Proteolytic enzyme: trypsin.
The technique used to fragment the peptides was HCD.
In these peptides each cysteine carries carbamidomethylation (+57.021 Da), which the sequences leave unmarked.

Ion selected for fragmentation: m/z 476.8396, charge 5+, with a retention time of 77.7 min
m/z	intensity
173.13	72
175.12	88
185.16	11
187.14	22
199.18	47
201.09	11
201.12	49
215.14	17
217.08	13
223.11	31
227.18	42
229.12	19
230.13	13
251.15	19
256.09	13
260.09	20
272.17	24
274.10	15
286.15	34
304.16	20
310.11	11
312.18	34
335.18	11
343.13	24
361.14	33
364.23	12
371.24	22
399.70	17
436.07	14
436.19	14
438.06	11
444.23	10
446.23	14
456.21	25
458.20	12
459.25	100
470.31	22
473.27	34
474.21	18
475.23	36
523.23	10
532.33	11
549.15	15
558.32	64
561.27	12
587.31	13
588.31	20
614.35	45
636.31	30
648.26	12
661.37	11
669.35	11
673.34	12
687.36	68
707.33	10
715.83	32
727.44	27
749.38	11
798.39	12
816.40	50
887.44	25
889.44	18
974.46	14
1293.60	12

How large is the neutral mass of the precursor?
2379.162 Da, where the mass equals 5 times (m/z − 1.00728).

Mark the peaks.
{"y3": 459.25, "y1": 175.12, "y5": 687.36, "y4": 558.32, "y6": 816.40, "internal EV-CO": 201.12, "internal LL-CO": 199.18, "internal LL": 227.18, "y2": 312.18, "b4": 361.14, "y12^2": 715.83, "b5-H2O": 456.21, "y7": 887.44, "b4-H2O": 343.13, "internal TL-CO": 187.14, "b3": 260.09, "internal LH": 251.15, "internal EV": 229.12, "internal TL": 215.14, "y6-H2O^2": 399.70, "internal GDT": 274.10, "y8": 974.46, "y3^2": 230.13, "b6": 587.31, "internal GDT-H2O": 256.09, "internal LLH": 364.23, "y6-H2O": 798.39, "y11": 1293.60, "y9^2": 561.27, "y5-H2O^2": 335.18, "y5-H2O": 669.35, "internal AE": 201.09, "y7^2": 444.23}

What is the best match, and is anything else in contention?
SGDTLLLLHHGDFSAEEVFHR
P(correct): 99%
Other possibilities: nothing close

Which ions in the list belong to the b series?
b3, b4 and b6.